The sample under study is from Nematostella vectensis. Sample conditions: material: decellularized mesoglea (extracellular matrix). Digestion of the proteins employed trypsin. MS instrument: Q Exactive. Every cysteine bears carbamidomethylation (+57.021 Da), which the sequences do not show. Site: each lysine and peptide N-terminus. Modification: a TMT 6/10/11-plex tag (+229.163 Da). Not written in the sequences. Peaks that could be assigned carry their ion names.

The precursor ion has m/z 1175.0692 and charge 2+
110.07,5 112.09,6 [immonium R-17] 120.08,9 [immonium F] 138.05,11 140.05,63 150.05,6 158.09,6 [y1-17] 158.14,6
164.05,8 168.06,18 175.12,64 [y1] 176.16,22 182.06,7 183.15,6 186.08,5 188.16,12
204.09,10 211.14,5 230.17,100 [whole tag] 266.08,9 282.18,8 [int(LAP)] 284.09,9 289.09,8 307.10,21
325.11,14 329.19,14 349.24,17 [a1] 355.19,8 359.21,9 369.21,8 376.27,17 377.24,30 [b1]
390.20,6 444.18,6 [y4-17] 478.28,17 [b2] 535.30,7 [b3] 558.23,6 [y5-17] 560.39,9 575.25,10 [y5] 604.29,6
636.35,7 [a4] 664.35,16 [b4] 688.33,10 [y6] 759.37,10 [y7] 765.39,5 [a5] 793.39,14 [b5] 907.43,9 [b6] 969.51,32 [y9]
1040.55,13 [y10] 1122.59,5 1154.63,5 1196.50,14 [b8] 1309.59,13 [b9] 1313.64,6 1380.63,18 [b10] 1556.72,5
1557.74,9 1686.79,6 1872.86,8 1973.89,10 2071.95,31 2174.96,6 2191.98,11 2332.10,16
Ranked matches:
1. FTGEENECLAPIALNNGDR (99%)
Modifications: only the fixed ones | Elemental formula: C96[13C]4H158N27[15N]O35S | Precursor mass error: -1.3 ppm | Cleavages seen: 13 of 18 | Residues the ladder does not order: E7-C8, P11-I12, N15-D18